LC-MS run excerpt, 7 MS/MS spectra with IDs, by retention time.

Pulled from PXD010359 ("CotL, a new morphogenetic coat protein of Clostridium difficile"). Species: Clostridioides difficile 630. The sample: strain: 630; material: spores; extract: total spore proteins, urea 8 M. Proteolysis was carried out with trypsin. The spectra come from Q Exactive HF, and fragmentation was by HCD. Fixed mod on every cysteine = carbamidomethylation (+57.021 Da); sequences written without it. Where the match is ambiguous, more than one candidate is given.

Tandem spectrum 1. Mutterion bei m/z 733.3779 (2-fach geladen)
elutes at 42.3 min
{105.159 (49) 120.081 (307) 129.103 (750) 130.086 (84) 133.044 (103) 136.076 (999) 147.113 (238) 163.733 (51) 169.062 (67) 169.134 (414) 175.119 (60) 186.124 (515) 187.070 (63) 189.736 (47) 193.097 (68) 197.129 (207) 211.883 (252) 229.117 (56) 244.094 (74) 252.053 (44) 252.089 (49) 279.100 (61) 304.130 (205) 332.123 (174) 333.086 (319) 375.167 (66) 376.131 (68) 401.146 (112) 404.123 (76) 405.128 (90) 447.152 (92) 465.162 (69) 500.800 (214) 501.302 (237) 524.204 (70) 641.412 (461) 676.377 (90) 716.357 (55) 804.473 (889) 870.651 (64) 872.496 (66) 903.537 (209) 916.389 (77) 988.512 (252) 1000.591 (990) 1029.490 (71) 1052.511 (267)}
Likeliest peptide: EGYDPVYGARPLK as its M+1 isotope
Conf.: 99%
Calculated mass: 1463.7409 Da | Share of listed intensity explained: 63% | Protein: Chaperone protein ClpB (clpB, Q187Y8)
Ion assignments: {"136.076": "imm(Y)", "1000.591": "y9", "804.473": "y7", "129.103": "y1-H2O", "641.412": "y6", "169.134": "int(PV-CO)", "147.113": "y1", "501.302": "y9^2 isotope", "500.800": "y9^2", "903.537": "y8", "197.129": "int(PV)", "332.123": "b3-H2O", "447.152": "b4-H2O", "130.086": "y1-NH3", "465.162": "b4", "169.062": "b2-H2O", "187.070": "b2", "279.100": "int(YD)"}

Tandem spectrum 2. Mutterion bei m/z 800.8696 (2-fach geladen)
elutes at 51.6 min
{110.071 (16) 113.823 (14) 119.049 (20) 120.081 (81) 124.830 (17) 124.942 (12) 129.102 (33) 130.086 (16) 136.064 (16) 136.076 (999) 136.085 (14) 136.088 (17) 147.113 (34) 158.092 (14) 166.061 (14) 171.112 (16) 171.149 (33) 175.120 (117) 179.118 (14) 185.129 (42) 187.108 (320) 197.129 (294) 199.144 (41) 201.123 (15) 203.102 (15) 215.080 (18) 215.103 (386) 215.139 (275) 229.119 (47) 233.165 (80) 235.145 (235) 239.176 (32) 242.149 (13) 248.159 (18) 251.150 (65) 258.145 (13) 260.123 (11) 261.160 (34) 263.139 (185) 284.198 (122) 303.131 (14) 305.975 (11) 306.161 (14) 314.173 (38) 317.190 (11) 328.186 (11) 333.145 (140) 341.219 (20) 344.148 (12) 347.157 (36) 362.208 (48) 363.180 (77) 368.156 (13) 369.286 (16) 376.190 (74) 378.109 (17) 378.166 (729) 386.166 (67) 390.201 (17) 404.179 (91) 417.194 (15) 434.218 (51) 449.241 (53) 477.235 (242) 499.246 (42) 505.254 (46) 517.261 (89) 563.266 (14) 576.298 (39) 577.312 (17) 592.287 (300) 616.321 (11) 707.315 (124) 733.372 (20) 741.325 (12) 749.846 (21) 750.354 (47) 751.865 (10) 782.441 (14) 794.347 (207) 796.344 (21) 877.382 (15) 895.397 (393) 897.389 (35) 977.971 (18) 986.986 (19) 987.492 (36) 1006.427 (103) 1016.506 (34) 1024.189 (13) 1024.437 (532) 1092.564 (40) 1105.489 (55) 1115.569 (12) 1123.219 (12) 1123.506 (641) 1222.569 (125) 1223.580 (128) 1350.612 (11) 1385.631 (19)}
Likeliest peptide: DVYVVETSDSAAGMR as its M+1 isotope
Conf.: 99%
Calculated mass: 1598.7246 Da | Share of listed intensity explained: 72% | Protein: Glycine reductase complex component B gamma subunit (Selenocysteine) (grdB, Q185M3)
Ion assignments: {"136.076": "imm(Y)", "378.166": "b3", "1123.506": "y11", "1024.437": "y10", "895.397": "y9", "215.103": "b2", "187.108": "a2", "592.287": "y6", "477.235": "b4", "235.145": "int(VY-CO)", "794.347": "y8", "263.139": "int(VY)", "1223.580": "y12 isotope", "1222.569": "y12", "707.315": "y7", "175.120": "y1", "1006.427": "y10-H2O", "363.180": "y3", "1105.489": "y11-H2O", "449.241": "a4", "434.218": "y4", "362.208": "int(VYV)", "229.119": "int(VE)", "505.254": "y5", "199.144": "int(VV)", "576.298": "b5", "171.149": "int(VV-CO)", "1385.631": "y13", "417.194": "y4-NH3", "201.123": "int(VE-CO)", "877.382": "y9-H2O", "158.092": "y1-NH3", "306.161": "y2", "328.186": "int(VVE)"}

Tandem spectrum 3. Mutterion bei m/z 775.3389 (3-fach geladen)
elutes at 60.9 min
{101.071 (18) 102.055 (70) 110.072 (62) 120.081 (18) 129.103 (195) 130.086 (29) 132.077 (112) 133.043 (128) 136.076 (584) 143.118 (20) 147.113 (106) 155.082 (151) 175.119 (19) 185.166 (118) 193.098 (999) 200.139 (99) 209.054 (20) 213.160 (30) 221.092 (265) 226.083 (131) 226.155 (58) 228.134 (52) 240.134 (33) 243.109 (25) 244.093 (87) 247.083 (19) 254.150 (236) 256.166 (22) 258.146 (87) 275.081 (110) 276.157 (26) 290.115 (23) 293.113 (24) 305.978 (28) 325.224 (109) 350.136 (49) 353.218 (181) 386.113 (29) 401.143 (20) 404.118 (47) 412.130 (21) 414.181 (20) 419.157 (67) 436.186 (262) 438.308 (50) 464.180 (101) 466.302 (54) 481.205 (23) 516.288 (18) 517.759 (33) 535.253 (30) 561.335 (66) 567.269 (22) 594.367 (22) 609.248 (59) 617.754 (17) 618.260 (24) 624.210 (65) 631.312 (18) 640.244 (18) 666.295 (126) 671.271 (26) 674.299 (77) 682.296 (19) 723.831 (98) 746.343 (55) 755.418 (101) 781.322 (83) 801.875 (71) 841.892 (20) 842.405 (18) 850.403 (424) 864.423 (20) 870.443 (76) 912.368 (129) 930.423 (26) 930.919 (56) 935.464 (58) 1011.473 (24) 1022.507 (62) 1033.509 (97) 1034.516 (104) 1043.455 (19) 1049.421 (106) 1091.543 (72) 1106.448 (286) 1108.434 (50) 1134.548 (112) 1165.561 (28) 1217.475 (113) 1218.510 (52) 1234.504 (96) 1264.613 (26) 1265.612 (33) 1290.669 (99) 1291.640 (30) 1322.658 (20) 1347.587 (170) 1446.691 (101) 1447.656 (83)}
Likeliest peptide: GYENCPGVVLQGHMDMVCEK as its M+1 isotope
Conf.: 99%
Calculated mass: 2321.9901 Da | Share of listed intensity explained: 73% | Protein: Cytosol non-specific dipeptidase (pepD, Q189Q4)
Ion assignments: {"193.098": "a2", "136.076": "imm(Y)", "850.403": "y15^2", "1106.448": "y9", "221.092": "b2", "436.186": "y3", "254.150": "int(PGV)", "129.103": "y1-H2O", "353.218": "int(PGVV)", "1347.587": "y11", "155.082": "int(PG)", "226.083": "int(EN-H2O)", "912.368": "y7", "133.043": "imm(C(cam))", "666.295": "y5", "185.166": "int(VL-CO)", "1217.475": "y10-NH3", "275.081": "int(NC)", "147.113": "y1", "1049.421": "y8", "464.180": "b4", "723.831": "y12^2", "1234.504": "y10", "258.146": "y2-H2O", "244.093": "int(EN)", "781.322": "y6", "674.299": "y11^2", "801.875": "y14^2", "102.055": "imm(E)", "419.157": "y3-NH3", "624.210": "b5", "110.072": "imm(H)", "609.248": "y10-NH3^2", "930.919": "y16^2 isotope", "466.302": "int(PGVVL)", "350.136": "b3", "535.253": "y4", "213.160": "int(VL)", "130.086": "y1-NH3", "276.157": "y2", "930.423": "y16^2", "618.260": "y10^2 isotope", "293.113": "int(YE)", "256.166": "int(GVV)", "414.181": "int(CPGV)", "841.892": "y15-NH3^2", "1043.455": "y18-NH3^2", "101.071": "imm(Q)", "617.754": "y10^2"}

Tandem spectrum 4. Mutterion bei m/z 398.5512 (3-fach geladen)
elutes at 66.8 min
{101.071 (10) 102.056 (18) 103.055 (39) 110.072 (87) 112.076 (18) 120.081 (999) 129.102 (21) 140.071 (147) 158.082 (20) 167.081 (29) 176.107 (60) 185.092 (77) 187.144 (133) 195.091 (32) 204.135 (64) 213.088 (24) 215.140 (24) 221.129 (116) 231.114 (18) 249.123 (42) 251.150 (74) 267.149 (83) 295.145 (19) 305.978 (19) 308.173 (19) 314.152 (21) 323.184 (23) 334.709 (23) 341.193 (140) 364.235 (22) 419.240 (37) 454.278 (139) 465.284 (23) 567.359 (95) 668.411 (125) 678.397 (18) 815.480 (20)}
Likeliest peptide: ETFFTILHGK as its M+1 isotope
Conf.: 99%
Calculated mass: 1191.6288 Da | Share of listed intensity explained: 82%
Ion assignments: {"120.081": "imm(F)", "341.193": "y3", "454.278": "y4", "187.144": "int(TI-CO)", "668.411": "y6", "221.129": "int(TF-CO)", "567.359": "y5", "110.072": "imm(H)", "267.149": "int(FF-CO)", "251.150": "int(LH)", "204.135": "y2", "249.123": "int(TF)", "213.088": "b2-H2O", "215.140": "int(TI)", "465.284": "int(TILH)", "323.184": "y3-H2O", "334.709": "y6^2", "364.235": "int(ILH)", "129.102": "y1-H2O", "815.480": "y7", "295.145": "int(FF)", "308.173": "int(LHG)", "231.114": "int(TF-H2O)", "102.056": "a1"}

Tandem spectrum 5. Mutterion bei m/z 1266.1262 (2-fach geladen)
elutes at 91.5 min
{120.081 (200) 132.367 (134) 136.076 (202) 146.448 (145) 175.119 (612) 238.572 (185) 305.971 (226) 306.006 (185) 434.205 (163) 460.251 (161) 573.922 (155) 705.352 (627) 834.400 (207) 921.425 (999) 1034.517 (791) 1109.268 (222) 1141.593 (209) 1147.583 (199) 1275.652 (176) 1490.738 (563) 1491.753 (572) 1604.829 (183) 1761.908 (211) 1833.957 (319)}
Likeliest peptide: YATGFSAASALSQQILSEGSTAVDR as its M+1 isotope
Conf.: 90%
Calculated mass: 2529.2347 Da | Share of listed intensity explained: 72% | Protein: Oligopeptidase F (CD630_32690, Q180B4)
Ion assignments: {"921.425": "y9", "1034.517": "y10", "705.352": "y7", "175.119": "y1", "1491.753": "y14 isotope", "1490.738": "y14", "1761.908": "y17", "834.400": "y8", "136.076": "imm(Y)", "120.081": "imm(F)", "1147.583": "y11", "1275.652": "y12", "460.251": "y4"}

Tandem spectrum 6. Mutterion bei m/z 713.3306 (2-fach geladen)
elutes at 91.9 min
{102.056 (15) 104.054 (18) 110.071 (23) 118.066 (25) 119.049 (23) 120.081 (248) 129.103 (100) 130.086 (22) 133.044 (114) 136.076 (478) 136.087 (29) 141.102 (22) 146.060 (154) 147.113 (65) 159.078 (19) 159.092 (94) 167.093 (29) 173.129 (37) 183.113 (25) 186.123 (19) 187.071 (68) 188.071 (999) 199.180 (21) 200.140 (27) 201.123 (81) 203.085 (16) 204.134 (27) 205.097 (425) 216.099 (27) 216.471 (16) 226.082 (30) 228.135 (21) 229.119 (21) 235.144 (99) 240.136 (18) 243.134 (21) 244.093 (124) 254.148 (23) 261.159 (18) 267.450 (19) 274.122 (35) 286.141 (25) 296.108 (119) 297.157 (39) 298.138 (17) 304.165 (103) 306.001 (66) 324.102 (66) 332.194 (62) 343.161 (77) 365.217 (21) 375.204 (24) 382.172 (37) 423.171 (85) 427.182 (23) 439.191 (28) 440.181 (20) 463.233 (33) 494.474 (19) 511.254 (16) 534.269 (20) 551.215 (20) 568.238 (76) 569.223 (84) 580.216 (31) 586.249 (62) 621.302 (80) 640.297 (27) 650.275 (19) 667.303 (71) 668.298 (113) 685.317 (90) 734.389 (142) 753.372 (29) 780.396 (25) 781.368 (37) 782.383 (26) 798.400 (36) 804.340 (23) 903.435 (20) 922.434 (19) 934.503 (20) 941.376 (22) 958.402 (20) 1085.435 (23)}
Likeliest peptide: ENVGGEVICYVW as its M+1 isotope
Conf.: 99%
Calculated mass: 1423.6442 Da | Share of listed intensity explained: 38% | Protein: Small ribosomal subunit protein uS8 (rpsH, Q18CH0)
Ion assignments: {"136.076": "imm(Y)", "205.097": "y1", "244.093": "b2", "133.044": "imm(C(cam))", "304.165": "y2", "159.092": "imm(W)", "685.317": "b7", "423.171": "int(CYV)", "569.223": "b6-NH3", "343.161": "b3", "568.238": "b6-H2O", "667.303": "b7-H2O", "586.249": "b6", "382.172": "b4-H2O", "781.368": "b8-NH3", "798.400": "b8", "226.082": "b2-H2O", "439.191": "b5-H2O", "216.099": "a2", "286.141": "int(GEV)", "780.396": "b8-H2O", "440.181": "b5-NH3", "102.056": "a1"}

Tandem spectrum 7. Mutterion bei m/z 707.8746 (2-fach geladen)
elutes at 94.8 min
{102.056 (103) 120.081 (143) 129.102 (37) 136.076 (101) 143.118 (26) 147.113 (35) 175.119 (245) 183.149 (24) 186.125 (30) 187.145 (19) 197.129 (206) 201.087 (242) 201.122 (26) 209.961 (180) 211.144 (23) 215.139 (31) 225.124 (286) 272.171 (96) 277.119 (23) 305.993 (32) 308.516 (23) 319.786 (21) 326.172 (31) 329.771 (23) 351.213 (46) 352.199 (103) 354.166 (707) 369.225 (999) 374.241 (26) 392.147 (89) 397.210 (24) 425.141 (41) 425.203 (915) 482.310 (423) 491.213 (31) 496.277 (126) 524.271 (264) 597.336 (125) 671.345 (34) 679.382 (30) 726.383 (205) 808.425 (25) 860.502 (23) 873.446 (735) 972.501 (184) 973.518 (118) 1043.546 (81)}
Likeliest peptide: QIEAVFEDIPPR as its M+1 isotope
Conf.: 98%
Calculated mass: 1412.7300 Da | Share of listed intensity explained: 81% | Protein: Hydroxymethylpyrimidine/phosphomethylpyrimidine kinase (thiD, Q186F5)
Ion assignments: {"369.225": "y3", "425.203": "b4-NH3", "873.446": "y7", "354.166": "b3-NH3", "482.310": "y4", "225.124": "b2-NH3", "524.271": "b5-NH3", "175.119": "y1", "201.087": "int(EA)", "726.383": "y6", "120.081": "imm(F)", "597.336": "y5", "102.056": "imm(E)", "352.199": "y3-NH3", "272.171": "y2", "392.147": "int(FED)", "1043.546": "y9", "351.213": "y3-H2O", "671.345": "b6-NH3", "491.213": "int(VFED)", "326.172": "int(DIP)", "183.149": "int(IP-CO)", "277.119": "int(FE)", "211.144": "int(IP)"}